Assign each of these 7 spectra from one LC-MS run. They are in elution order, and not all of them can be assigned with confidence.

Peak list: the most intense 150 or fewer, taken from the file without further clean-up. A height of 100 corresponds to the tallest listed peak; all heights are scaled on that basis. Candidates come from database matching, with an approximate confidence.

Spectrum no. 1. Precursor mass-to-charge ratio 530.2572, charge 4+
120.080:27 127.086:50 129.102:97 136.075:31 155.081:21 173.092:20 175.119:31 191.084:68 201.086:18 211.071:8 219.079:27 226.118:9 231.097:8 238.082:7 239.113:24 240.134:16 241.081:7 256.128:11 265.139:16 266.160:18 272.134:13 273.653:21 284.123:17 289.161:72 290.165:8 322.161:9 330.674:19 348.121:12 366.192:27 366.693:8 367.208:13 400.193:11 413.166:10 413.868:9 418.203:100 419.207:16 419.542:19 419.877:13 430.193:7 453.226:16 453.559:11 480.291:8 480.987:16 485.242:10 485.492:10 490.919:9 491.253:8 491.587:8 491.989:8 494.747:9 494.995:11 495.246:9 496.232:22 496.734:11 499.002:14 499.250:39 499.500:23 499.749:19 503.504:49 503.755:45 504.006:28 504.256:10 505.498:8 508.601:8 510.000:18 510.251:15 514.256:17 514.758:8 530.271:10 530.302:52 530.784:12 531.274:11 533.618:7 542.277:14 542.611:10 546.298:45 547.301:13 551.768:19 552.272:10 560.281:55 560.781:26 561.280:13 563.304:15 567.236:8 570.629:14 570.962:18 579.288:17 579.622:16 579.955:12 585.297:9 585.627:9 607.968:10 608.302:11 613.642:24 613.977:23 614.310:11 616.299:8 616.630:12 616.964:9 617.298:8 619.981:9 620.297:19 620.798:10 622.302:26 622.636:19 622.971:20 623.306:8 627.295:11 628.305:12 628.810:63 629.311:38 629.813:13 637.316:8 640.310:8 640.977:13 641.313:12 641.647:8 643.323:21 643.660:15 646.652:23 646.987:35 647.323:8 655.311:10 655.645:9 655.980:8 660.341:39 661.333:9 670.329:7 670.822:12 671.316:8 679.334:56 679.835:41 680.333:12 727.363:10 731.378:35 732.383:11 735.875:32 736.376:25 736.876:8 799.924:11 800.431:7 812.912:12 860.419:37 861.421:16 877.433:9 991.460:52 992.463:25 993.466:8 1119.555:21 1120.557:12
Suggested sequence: [Carbamyl]-M[Oxidation]AEEKLTHKMEANKENR (very high, 98%)
Modified residues: carbamylation on the N-terminus and oxidation on M1
Matched intensity: 50%
Species: Homo sapiens
Order taken from the database: A2-E4
Ions assigned: y1 (175.119), y2 (289.161), y3 (418.203), y4 (546.298), y4 2+ (273.653), y5 (660.341), y5 2+ (330.674), y6 (731.378), y6 2+ (366.192), y7 (860.419), y8 (991.460), y8 2+ (496.232), y9 (1119.555), y9 2+ (560.281), y10 2+ (628.810), y10 3+ (419.542), y11 2+ (679.334), y11 3+ (453.226), y12 2+ (735.875), y12 3+ (490.919), y13 2+ (799.924), y13 3+ (533.618), y16 3+ (643.323), y2-NH3 (272.134), y3-H2O (400.193), y4-NH3 2+ (265.139), y5-NH3 2+ (322.161), y9-NH3 2+ (551.768), y10-NH3 2+ (620.297), y11-H2O 2+ (670.329), y11-NH3 2+ (670.822), y12-NH3 2+ (727.363), prec-CH4SO 4+ (514.256), int AE-CO (173.092), int AE (201.086), int TH (239.113), int HK (266.160), int THK (367.208), int KLTH (480.291), y2 M+1 (290.165), y6 2+ M+1 (366.693), y3 M+1 (419.207), y10 3+ M+1 (419.877), y11 3+ M+1 (453.559), y12 3+ M+1 (491.253), y12 3+ M+2 (491.587), y8 2+ M+1 (496.734), y4 M+1 (547.301), y9-NH3 2+ M+1 (552.272), y9 2+ M+1 (560.781), y9 2+ M+2 (561.280), y10-NH3 2+ M+1 (620.798), y10 2+ M+1 (629.311), y10 2+ M+2 (629.813), y16 3+ M+1 (643.660), y11 2+ M+1 (679.835), y11 2+ M+2 (680.333), y6 M+1 (732.383), y12 2+ M+1 (736.376), y12 2+ M+2 (736.876), y13 2+ M+1 (800.431), y7 M+1 (861.421), y8 M+1 (992.463), y8 M+2 (993.466), y9 M+1 (1120.557)

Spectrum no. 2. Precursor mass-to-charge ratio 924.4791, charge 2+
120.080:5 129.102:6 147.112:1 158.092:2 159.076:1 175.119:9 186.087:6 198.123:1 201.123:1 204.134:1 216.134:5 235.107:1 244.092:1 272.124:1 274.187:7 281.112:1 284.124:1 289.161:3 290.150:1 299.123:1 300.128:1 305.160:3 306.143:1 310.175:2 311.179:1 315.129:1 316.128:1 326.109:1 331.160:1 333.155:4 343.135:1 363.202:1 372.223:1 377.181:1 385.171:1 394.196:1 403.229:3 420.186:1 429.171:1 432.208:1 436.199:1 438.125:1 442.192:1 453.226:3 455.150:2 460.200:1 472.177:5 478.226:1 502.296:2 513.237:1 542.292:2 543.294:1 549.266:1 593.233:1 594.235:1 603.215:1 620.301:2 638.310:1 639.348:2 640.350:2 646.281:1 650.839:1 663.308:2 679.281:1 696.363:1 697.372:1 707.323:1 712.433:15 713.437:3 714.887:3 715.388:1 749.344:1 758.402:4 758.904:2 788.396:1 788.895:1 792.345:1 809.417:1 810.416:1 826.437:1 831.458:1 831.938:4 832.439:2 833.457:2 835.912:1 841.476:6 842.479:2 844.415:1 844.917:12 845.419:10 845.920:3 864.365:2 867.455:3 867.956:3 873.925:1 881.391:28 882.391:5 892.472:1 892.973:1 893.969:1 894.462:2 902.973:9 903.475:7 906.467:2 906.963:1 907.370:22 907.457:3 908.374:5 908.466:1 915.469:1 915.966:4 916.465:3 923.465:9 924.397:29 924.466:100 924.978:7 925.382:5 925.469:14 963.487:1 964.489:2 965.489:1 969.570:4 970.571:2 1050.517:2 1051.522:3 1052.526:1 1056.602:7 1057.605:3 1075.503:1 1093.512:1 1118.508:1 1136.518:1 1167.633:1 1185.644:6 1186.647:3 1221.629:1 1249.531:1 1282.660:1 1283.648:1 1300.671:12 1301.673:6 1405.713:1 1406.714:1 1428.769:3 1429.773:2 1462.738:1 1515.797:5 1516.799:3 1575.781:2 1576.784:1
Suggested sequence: [Carbamyl]-AAFSKDESKEPIVEVR (very high, 99%)
Modified residues: carbamylation on the N-terminus
Matched intensity: 31%
Species: Homo sapiens
Order taken from the database: P11-I12
Ions assigned: y1 (175.119), y2 (274.187), y3 (403.229), y4 (502.296), y6 (712.433), y7 (841.476), y8 (969.570), y9 (1056.602), y10 (1185.644), y11 (1300.671), y11 2+ (650.839), y12 (1428.769), y12 2+ (714.887), y13 (1515.797), y13 2+ (758.402), y14 2+ (831.938), y15 2+ (867.455), b2 (186.087), b3 (333.155), b4 (420.186), b6 (663.308), b7 (792.345), b10 (1136.518), y10-H2O (1167.633), y11-H2O (1282.660), y11-NH3 (1283.648), b6-NH3 (646.281), b10-H2O (1118.508), a2 (158.092), a3 (305.160), prec-H2O 2+ (915.469), prec-NH3 2+ (915.966), int SK-H2O (198.123), int SK (216.134), int FS (235.107), int AFS (306.143), int SKD (331.160), int FSK (363.202), int SKDE (460.200), int FSKD (478.226), imm F (120.080), y6 M+1 (713.437), y12 2+ M+1 (715.388), y13 2+ M+1 (758.904), y14 2+ M+1 (832.439), y7 M+1 (842.479), y15 2+ M+1 (867.956), prec-NH3 2+ M+1 (916.465), y8 M+1 (970.571), y9 M+1 (1057.605), y10 M+1 (1186.647), y11 M+1 (1301.673), y12 M+1 (1429.773), y13 M+1 (1516.799)

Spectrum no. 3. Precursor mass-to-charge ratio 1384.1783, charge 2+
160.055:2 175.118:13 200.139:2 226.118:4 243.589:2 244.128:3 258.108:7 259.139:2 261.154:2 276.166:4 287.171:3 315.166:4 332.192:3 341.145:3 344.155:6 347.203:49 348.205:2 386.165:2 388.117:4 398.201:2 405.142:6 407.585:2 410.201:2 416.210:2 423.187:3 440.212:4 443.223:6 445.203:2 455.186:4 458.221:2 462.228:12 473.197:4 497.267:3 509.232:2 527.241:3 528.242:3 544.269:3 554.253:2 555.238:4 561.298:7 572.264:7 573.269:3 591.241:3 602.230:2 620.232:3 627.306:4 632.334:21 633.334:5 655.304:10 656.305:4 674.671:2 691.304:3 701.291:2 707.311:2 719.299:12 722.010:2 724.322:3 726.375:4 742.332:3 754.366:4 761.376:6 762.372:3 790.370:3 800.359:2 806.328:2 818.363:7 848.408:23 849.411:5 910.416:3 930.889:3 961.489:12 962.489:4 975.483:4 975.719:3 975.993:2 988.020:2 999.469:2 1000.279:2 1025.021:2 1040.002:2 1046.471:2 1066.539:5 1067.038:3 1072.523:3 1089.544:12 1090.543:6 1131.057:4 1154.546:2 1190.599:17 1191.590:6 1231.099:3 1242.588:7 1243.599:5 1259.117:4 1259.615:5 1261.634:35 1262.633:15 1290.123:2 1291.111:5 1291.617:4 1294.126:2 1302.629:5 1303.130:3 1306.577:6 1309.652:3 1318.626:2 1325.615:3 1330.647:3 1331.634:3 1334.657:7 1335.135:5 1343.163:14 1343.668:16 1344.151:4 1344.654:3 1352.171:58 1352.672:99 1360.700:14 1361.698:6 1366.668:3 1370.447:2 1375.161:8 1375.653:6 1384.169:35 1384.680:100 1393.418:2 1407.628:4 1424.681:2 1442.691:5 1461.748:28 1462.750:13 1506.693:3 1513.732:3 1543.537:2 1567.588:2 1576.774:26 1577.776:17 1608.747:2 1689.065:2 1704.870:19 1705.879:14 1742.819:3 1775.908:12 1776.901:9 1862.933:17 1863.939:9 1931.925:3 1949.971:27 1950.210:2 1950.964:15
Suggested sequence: VSGAQEM[Oxidation]VSSAKDTVATQLSEAVDATR (very high, 99%)
Modified residues: oxidation on M7
Matched intensity: 81%
Species: Homo sapiens
Order taken from the database: V1-S2
Ions assigned: y1 (175.118), y2 (276.166), y3 (347.203), y4 (462.228), y5 (561.298), y6 (632.334), y7 (761.376), y8 (848.408), y9 (961.489), y10 (1089.544), y11 (1190.599), y12 (1261.634), y13 (1360.700), y14 (1461.748), y15 (1576.774), y16 (1704.870), y17 (1775.908), y18 (1862.933), y19 (1949.971), y19 2+ (975.483), y20 2+ (1025.021), y25 2+ (1291.111), b3 (244.128), b4 (315.166), b5 (443.223), b6 (572.264), b7 (719.299), b8 (818.363), b13 (1306.577), b14 (1407.628), b15 (1506.693), y2-NH3 (259.139), y4-NH3 (445.203), y5-NH3 (544.269), y10-NH3 (1072.523), y22-NH3 2+ (1154.546), y25-CH4SO 2+ (1259.117), b3-H2O (226.118), b6-H2O (554.253), b6-NH3 (555.238), b7-CH4SO (655.304), b7-H2O (701.291), b8-CH4SO (754.366), b8-H2O (800.359), b11-CH4SO (999.469), b13-CH4SO (1242.588), a4 (287.171), a7 (691.304), a8 (790.370), prec-CH4SO 2+ (1352.171), prec-H2O 2+ (1375.161), prec 2+ (1384.169), int AK (200.139), int QE (258.108), int SGAQ (344.155), int GAQE (386.165), int QEM[Oxidation] (405.142), int AKDT (416.210), int QLSE (458.221), y3 M+1 (348.205), b6 M+1 (573.269), y6 M+1 (633.334), b7-CH4SO M+1 (656.305), y8 M+1 (849.411), y9 M+1 (962.489), y10 M+1 (1090.543), b13-CH4SO M+1 (1243.599), y25-CH4SO 2+ M+1 (1259.615), y12 M+1 (1262.633), y25 2+ M+1 (1291.617), prec-CH4SO 2+ M+1 (1352.672), y13 M+1 (1361.698), prec-H2O 2+ M+1 (1375.653), prec 2+ M+1 (1384.680), y14 M+1 (1462.750), y15 M+1 (1577.776), y16 M+1 (1705.879), y17 M+1 (1776.901), y18 M+1 (1863.939), y19 M+1 (1950.964)

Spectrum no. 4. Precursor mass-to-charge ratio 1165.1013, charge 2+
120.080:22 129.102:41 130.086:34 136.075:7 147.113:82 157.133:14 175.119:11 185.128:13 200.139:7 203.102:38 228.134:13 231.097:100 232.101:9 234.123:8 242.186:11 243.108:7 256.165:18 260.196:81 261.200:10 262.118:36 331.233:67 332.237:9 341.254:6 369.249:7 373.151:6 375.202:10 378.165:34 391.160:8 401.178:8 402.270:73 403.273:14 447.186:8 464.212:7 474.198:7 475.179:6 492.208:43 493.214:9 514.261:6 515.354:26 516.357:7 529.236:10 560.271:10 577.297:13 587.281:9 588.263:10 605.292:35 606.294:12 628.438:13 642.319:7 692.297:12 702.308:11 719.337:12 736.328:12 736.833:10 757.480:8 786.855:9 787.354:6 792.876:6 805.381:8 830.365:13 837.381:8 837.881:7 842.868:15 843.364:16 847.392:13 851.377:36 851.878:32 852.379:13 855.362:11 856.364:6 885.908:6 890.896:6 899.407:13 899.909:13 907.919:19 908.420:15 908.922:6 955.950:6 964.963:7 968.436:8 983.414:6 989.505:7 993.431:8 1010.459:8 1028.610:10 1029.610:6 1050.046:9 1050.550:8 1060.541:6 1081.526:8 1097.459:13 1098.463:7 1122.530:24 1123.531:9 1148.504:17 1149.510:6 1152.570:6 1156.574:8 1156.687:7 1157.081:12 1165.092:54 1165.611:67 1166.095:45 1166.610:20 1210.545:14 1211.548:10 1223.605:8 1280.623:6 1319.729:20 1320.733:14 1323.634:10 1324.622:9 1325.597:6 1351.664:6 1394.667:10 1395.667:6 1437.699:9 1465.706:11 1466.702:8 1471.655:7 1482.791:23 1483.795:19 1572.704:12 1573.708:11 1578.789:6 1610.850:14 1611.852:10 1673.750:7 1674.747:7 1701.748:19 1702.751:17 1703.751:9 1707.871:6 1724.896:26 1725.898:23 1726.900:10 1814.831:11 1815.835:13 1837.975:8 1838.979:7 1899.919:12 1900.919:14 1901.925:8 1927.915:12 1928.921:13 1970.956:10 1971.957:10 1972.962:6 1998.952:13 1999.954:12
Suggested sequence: TEFNLNQYYQRDELLAAIK (very high, 99%)
Modified residues: none
Matched intensity: 77%
Species: Homo sapiens
Order taken from the database: T1-E2, Y9-Q10, R11-D12
Ions assigned: y1 (147.113), y2 (260.196), y3 (331.233), y4 (402.270), y5 (515.354), y6 (628.438), y7 (757.480), y9 (1028.610), y11 (1319.729), y12 (1482.791), y13 (1610.850), y14 (1724.896), y15 (1837.975), y17 2+ (1050.046), b2 (231.097), b3 (378.165), b4 (492.208), b5 (605.292), b6 (719.337), b7 (847.392), b8 (1010.459), b12 (1572.704), b12 2+ (786.855), b13 (1701.748), b13 2+ (851.377), b14 (1814.831), b14 2+ (907.919), b15 (1927.915), b16 (1998.952), y1-H2O (129.102), y1-NH3 (130.086), y2-H2O (242.186), y14-NH3 (1707.871), b4-H2O (474.198), b4-NH3 (475.179), b5-H2O (587.281), b5-NH3 (588.263), b6-NH3 (702.308), b7-NH3 (830.365), b8-NH3 (993.431), b13-NH3 2+ (842.868), b14-NH3 2+ (899.407), b15-NH3 2+ (955.950), a2 (203.102), a4 (464.212), a5 (577.297), a13 (1673.750), a15 (1899.919), a16 (1970.956), prec-NH3 2+ (1156.574), prec 2+ (1165.092), int LA-CO (157.133), int LA (185.128), int NL-CO (200.139), int NL (228.134), int FN-CO (234.123), int NQ (243.108), int LAA (256.165), int FN (262.118), int LLAA (369.249), int EFN-H2O (373.151), int FNL (375.202), int EFN (391.160), int RDE (401.178), int RDEL (514.261), int QRDE (529.236), imm F (120.080), imm Y (136.075), b2 M+1 (232.101), y2 M+1 (261.200), y3 M+1 (332.237), y4 M+1 (403.273), b4 M+1 (493.214), y5 M+1 (516.357), b5 M+1 (606.294), b12 2+ M+1 (787.354), b13-NH3 2+ M+1 (843.364), b13 2+ M+1 (851.878), b13 2+ M+2 (852.379), b14-NH3 2+ M+1 (899.909), b14 2+ M+1 (908.420), b14 2+ M+2 (908.922), y9 M+1 (1029.610), y17 2+ M+1 (1050.550), prec-NH3 2+ M+1 (1157.081), y11 M+1 (1320.733), y12 M+1 (1483.795), b12 M+1 (1573.708), y13 M+1 (1611.852), a13 M+1 (1674.747), b13 M+1 (1702.751), b13 M+2 (1703.751), y14 M+1 (1725.898), y14 M+2 (1726.900), b14 M+1 (1815.835), y15 M+1 (1838.979), a15 M+1 (1900.919), a15 M+2 (1901.925), b15 M+1 (1928.921), a16 M+1 (1971.957), a16 M+2 (1972.962), b16 M+1 (1999.954)

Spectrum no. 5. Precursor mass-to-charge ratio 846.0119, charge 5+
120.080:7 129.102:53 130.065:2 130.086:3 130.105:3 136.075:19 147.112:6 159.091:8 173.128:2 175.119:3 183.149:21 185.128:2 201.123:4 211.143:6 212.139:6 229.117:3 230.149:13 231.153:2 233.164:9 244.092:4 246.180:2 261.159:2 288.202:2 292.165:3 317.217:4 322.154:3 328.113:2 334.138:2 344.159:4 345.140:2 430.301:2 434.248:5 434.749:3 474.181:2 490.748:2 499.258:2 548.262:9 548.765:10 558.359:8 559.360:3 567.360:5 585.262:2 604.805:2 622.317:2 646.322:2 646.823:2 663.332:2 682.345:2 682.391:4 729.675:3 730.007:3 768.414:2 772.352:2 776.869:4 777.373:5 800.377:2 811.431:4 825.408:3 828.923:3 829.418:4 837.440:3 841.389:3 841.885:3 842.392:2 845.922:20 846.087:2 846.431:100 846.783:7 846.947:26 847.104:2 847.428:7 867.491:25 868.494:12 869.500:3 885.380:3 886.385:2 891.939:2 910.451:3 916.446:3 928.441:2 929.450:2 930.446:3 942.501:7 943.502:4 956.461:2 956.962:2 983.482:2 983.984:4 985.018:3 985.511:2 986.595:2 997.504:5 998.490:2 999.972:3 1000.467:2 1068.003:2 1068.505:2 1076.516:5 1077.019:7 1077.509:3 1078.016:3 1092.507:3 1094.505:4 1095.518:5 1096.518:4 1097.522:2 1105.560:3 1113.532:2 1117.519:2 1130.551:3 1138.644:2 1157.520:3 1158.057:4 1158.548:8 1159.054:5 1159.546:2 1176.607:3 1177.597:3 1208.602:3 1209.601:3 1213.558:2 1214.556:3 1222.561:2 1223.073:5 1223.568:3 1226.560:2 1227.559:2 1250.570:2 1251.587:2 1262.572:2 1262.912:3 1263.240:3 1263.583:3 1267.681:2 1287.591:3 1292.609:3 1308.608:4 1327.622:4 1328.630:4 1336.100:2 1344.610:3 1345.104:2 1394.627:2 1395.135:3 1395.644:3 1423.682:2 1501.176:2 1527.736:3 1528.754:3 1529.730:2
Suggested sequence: TKPIWTRN[Deamidated]PDDITNEEYGEFYKSLTNDWEDHLAVK (moderate, 65%); else TKPIWTRNPDDITN[Deamidated]EEYGEFYKSLTNDWEDHLAVK (very low, 25%); else TKPIWTRNPDDITNEEYGEFYKSLTN[Deamidated]DWEDHLAVK (very low, 5%)
Species: Homo sapiens
Ions assigned, taking the likeliest candidate: y1 (147.112), y2 (246.180), y3 (317.217), y4 (430.301), y5 (567.360), y6 (682.391), y7 (811.431), y8 (997.504), y8 2+ (499.258), y10 (1226.560), y11 (1327.622), y13 (1527.736), y16 2+ (983.482), y18 2+ (1076.516), y19 2+ (1158.057), y20 2+ (1222.561), y23 2+ (1394.627), b2 (230.149), b11 2+ (663.332), b15 2+ (891.939), b16 2+ (956.461), y1-H2O (129.102), y1-NH3 (130.086), y8-NH3 2+ (490.748), y9-H2O (1094.505), y9-NH3 (1095.518), y9-NH3 2+ (548.262), y12-NH3 (1423.682), y18-NH3 2+ (1068.003), y20-H2O 2+ (1213.558), b2-H2O (212.139), b11-NH3 (1308.608), int N[Deamidated]PD (328.113), int GEF (334.138), int TNE (345.140), int TNEE (474.181), imm F (120.080), imm Y (136.075), imm W (159.091), y1-H2O M+1 (130.105), b2 M+1 (231.153), y9-NH3 2+ M+1 (548.765), b16 2+ M+1 (956.962), y16 2+ M+1 (983.984), y18-NH3 2+ M+1 (1068.505), y18 2+ M+1 (1077.019), y9-NH3 M+1 (1096.518), y9-NH3 M+2 (1097.522), y19 2+ M+1 (1158.548), y19 2+ M+2 (1159.054), y19 2+ M+3 (1159.546), y20 2+ M+1 (1223.073), y20 2+ M+2 (1223.568), y10 M+1 (1227.559), y11 M+1 (1328.630), y23 2+ M+1 (1395.135), y23 2+ M+2 (1395.644)

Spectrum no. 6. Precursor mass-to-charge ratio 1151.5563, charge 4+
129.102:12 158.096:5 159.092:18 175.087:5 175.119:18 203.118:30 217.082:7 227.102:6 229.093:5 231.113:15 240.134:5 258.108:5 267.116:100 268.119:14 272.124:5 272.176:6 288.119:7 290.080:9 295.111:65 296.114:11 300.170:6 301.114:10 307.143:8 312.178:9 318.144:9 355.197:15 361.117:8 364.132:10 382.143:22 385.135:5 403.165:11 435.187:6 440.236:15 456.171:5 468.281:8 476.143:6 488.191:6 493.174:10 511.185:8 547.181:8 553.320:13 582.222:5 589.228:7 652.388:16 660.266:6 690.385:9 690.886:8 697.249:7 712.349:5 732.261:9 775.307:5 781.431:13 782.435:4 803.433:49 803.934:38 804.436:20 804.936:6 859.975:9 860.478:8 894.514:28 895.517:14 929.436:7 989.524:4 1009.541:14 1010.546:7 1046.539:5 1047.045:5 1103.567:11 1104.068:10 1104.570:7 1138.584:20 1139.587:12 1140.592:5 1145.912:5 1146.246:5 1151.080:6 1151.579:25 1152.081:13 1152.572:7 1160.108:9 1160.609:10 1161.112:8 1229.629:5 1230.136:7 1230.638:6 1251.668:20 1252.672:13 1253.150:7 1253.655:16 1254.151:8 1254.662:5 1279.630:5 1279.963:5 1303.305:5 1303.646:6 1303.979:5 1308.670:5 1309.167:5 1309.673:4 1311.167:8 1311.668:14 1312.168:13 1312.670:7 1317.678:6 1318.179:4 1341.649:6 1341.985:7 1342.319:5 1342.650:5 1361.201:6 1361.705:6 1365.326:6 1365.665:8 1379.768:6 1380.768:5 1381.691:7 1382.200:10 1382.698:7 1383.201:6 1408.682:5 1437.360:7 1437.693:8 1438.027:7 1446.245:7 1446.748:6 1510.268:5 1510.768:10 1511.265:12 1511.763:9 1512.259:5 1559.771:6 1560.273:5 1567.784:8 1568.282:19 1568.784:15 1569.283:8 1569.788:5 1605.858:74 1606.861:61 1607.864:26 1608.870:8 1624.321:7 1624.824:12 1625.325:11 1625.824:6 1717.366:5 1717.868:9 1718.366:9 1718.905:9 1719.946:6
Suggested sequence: M[Oxidation]FSEADAC[Carbamidomethyl]ELWIDEKEQWLNNMQIPEKLEDLEVIQHR (very high, 99%)
Modified residues: oxidation on M1 and carbamidomethylation on C8
Matched intensity: 75%
Species: Homo sapiens
Order taken from the database: M1-F2, A7-L10, E14-K15, E16-Q17, M22-Q23, P25-E26
Ions assigned: y1 (175.119), y2 (312.178), y3 (440.236), y4 (553.320), y5 (652.388), y6 (781.431), y7 (894.514), y8 (1009.541), y9 (1138.584), y10 (1251.668), y11 (1379.768), y11 2+ (690.385), y13 (1605.858), y13 2+ (803.433), y14 2+ (859.975), y16 2+ (989.524), y17 2+ (1046.539), y18 2+ (1103.567), y19 2+ (1160.108), y20 2+ (1253.150), y22 2+ (1381.691), y24 2+ (1510.268), y25 2+ (1567.784), y26 2+ (1624.321), y27 2+ (1717.366), b2 (295.111), b3 (382.143), b4 (511.185), b5 (582.222), b6 (697.249), y21-NH3 2+ (1308.670), b2-CH4SO (231.113), b3-CH4SO (318.144), b3-H2O (364.132), b4-H2O (493.174), a2 (267.116), int SE (217.082), int PE (227.102), int NN (229.093), int EQ (258.108), int LW-CO (272.176), int SEA (288.119), int C[Carbamidomethyl]E (290.080), int LW (300.170), int PEK (355.197), int AC[Carbamidomethyl]E (361.117), int C[Carbamidomethyl]EL (403.165), int FSEA (435.187), int IPEK (468.281), int DAC[Carbamidomethyl]E (476.143), int NNMQ (488.191), int PEKLED (712.349), imm W (159.092), a2 M+1 (268.119), b2 M+1 (296.114), y11 2+ M+1 (690.886), y6 M+1 (782.435), y13 2+ M+1 (803.934), y13 2+ M+2 (804.436), y13 2+ M+3 (804.936), y14 2+ M+1 (860.478), y7 M+1 (895.517), y8 M+1 (1010.546), y17 2+ M+1 (1047.045), y18 2+ M+1 (1104.068), y18 2+ M+2 (1104.570), y9 M+1 (1139.587), y9 M+2 (1140.592), y19 2+ M+1 (1160.609), y19 2+ M+2 (1161.112), y10 M+1 (1252.672), y20 2+ M+1 (1253.655), y20 2+ M+2 (1254.151), y20 2+ M+3 (1254.662), y21-NH3 2+ M+1 (1309.167), y21-NH3 2+ M+2 (1309.673), y11 M+1 (1380.768), y22 2+ M+1 (1382.200), y22 2+ M+2 (1382.698), y22 2+ M+3 (1383.201), y24 2+ M+1 (1510.768), y24 2+ M+2 (1511.265), y24 2+ M+3 (1511.763), y25 2+ M+1 (1568.282), y25 2+ M+2 (1568.784), y25 2+ M+3 (1569.283), y13 M+1 (1606.861), y13 M+2 (1607.864), y13 M+3 (1608.870), y26 2+ M+1 (1624.824), y26 2+ M+2 (1625.325), y26 2+ M+3 (1625.824), y27 2+ M+1 (1717.868), y27 2+ M+2 (1718.366)

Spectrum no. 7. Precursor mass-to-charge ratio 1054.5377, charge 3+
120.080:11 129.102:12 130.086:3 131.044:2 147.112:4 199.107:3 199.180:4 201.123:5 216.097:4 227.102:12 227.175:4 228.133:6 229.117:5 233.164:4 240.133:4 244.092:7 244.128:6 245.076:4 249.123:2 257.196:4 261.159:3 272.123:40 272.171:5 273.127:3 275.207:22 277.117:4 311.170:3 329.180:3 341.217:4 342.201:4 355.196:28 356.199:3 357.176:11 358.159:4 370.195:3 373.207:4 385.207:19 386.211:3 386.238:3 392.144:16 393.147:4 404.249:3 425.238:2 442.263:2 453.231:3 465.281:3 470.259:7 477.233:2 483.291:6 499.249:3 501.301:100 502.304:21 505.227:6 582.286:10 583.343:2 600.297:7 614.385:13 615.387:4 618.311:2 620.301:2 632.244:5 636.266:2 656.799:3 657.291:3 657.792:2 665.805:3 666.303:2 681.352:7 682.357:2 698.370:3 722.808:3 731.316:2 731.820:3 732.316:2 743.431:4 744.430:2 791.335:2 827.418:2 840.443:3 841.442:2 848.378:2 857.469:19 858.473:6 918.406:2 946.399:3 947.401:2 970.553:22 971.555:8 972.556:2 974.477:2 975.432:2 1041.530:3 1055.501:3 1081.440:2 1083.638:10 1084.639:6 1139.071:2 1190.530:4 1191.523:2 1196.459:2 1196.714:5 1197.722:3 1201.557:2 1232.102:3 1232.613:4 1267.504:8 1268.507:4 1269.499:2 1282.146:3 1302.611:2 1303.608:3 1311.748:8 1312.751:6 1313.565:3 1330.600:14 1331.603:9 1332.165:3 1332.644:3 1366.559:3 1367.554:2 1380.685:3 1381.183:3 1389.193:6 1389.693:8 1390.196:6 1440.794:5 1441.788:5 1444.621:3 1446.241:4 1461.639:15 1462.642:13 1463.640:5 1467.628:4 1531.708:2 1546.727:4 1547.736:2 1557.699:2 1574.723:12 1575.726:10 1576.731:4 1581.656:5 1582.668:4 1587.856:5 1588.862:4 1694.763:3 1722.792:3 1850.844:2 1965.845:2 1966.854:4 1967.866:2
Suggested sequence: [Carbamyl]-DILNTVADRC[Carbamidomethyl]EMLFEDLLLNEIPEKK (very high, 99%)
Modified residues: carbamylation on the N-terminus and carbamidomethylation on C10
Matched intensity: 86%
Species: Homo sapiens
Order taken from the database: D1-I2, A7-D8
Ions assigned: y1 (147.112), y2 (275.207), y3 (404.249), y4 (501.301), y5 (614.385), y6 (743.431), y7 (857.469), y8 (970.553), y9 (1083.638), y10 (1196.714), y11 (1311.748), y12 (1440.794), y13 (1587.856), y18 2+ (1139.071), y20 2+ (1232.102), y22 2+ (1332.165), y23 2+ (1389.193), b2 (272.123), b3 (385.207), b4 (499.249), b5 (600.297), b9 (1041.530), b10 (1201.557), b11 (1330.600), b11 2+ (665.805), b12 (1461.639), b13 (1574.723), b15 (1850.844), b16 (1965.845), y1-H2O (129.102), y1-NH3 (130.086), y2-H2O (257.196), y3-H2O (386.238), y4-H2O (483.291), y7-NH3 (840.443), y23-NH3 2+ (1380.685), b5-H2O (582.286), b6-H2O (681.352), b11-NH3 (1313.565), b11-H2O 2+ (656.799), b11-NH3 2+ (657.291), b12-NH3 (1444.621), b12-NH3 2+ (722.808), b13-NH3 (1557.699), a1 (131.044), a2 (244.128), a11 (1302.611), a13 (1546.727), int PE-CO (199.107), int IL-CO (199.180), int TV (201.123), int NT (216.097), int PE (227.102), int IL (227.175), int LN (228.133), int DL (229.117), int LF-CO (233.164), int NE (244.092), int ED (245.076), int FE-CO (249.123), int LF (261.159), int FE (277.117), int LNT-H2O (311.170), int LNT (329.180), int ILN (341.217), int DLL (342.201), int PEK (355.196), int LNE (357.176), int EDL (358.159), int FED (392.144), int ILNT (442.263), int LLNE (470.259), int LFED (505.227), imm F (120.080), b2 M+1 (273.127), int PEK M+1 (356.199), b3 M+1 (386.211), int FED M+1 (393.147), y4 M+1 (502.304), y5 M+1 (615.387), b11-NH3 2+ M+1 (657.792), b11 2+ M+1 (666.303), b6-H2O M+1 (682.357), y6 M+1 (744.430), y7-NH3 M+1 (841.442), y7 M+1 (858.473), y8 M+1 (971.555), y8 M+2 (972.556), y9 M+1 (1084.639), y10 M+1 (1197.722), y20 2+ M+1 (1232.613), a11 M+1 (1303.608), y11 M+1 (1312.751), b11 M+1 (1331.603), y23-NH3 2+ M+1 (1381.183), y23 2+ M+1 (1389.693), y23 2+ M+2 (1390.196), y12 M+1 (1441.788), b12 M+1 (1462.642), b12 M+2 (1463.640), a13 M+1 (1547.736), b13 M+1 (1575.726), b13 M+2 (1576.731), y13 M+1 (1588.862), b16 M+1 (1966.854), b16 M+2 (1967.866)

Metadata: The sample comes from Homo sapiens. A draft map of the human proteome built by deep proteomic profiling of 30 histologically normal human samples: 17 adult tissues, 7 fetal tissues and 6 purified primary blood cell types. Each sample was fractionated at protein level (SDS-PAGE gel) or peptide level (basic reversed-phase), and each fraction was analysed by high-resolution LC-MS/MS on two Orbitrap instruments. Sample details: clinical group: histologically normal; time: fetal; material: testis; extract: basic reversed-phase peptide fractionation; method: basic reversed-phase fractionation, LTQ Orbitrap Elite; fraction: 29. Proteolysis was carried out with trypsin. Fragmentation method: HCD.